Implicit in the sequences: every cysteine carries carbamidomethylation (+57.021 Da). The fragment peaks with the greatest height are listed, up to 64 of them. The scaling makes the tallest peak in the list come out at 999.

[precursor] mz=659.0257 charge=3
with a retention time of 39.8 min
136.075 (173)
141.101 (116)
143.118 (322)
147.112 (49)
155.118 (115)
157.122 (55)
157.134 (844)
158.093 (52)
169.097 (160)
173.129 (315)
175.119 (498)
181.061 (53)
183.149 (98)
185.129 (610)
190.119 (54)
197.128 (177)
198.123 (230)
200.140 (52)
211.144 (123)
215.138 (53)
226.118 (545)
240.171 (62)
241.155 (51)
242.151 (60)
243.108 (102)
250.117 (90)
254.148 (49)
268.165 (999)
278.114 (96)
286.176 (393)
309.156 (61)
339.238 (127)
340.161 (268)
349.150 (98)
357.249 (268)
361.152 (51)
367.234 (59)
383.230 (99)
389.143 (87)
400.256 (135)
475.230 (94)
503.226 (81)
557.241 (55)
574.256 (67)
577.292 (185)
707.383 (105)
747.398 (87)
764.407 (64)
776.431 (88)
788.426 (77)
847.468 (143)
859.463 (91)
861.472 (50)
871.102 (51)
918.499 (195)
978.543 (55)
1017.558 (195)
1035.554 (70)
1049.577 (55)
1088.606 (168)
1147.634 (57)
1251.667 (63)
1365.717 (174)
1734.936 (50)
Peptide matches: unassigned
Measured neutral mass: 1974.055 Da

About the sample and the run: Proteolytic enzyme: trypsin. Fragmented by HCD.